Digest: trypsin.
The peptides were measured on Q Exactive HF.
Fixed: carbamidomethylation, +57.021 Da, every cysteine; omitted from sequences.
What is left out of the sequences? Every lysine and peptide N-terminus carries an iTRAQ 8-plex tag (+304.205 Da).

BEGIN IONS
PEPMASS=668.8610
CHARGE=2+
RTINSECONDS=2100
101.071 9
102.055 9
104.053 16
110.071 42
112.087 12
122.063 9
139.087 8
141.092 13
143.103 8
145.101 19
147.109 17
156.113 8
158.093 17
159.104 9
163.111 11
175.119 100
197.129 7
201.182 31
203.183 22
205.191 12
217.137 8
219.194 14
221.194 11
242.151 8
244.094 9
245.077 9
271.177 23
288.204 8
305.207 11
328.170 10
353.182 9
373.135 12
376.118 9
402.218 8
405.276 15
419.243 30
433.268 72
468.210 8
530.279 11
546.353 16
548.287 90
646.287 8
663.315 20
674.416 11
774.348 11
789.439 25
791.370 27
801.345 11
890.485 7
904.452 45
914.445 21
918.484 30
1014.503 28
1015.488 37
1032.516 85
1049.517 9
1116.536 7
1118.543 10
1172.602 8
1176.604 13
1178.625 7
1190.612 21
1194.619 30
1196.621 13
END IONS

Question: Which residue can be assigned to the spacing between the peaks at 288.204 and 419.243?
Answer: With a residue mass of 131.040, methionine (M) matches the gap of 131.039.

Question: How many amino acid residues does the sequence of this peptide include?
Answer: 8 amino acid residues.

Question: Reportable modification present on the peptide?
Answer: Modifications to report: none.

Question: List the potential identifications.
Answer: QLQDEMLR (almost certain)

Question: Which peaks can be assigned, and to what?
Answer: imm(Q) at 101.071, imm(E) at 102.055, imm(M) at 104.053, imm(R-NH3) at 112.087, y1-NH3+ at 158.093, y1+ at 175.119, int. LQ at 242.151, int. QD at 244.094, int. DE at 245.077, y2-NH3+ at 271.177, y2+ at 288.204, int. QDE at 373.135, int. DEM at 376.118, y3-NH3+ at 402.218, a1+ at 405.276, y3+ at 419.243, b1+ at 433.268, y4-H2O+ at 530.279, b2+ at 546.353, y4+ at 548.287, y5-NH3+ at 646.287, y5+ at 663.315, b3+ at 674.416, y6-NH3+ at 774.348, b4+ at 789.439, y6+ at 791.370, a5+ at 890.485, y7+ at 904.452, b5+ at 918.484, b6-NH3+ at 1032.516, b6+ at 1049.517

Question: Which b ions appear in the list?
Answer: b1, b2, b3, b4, b5 and b6.

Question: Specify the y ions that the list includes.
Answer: y1, y2, y3, y4, y5, y6 and y7.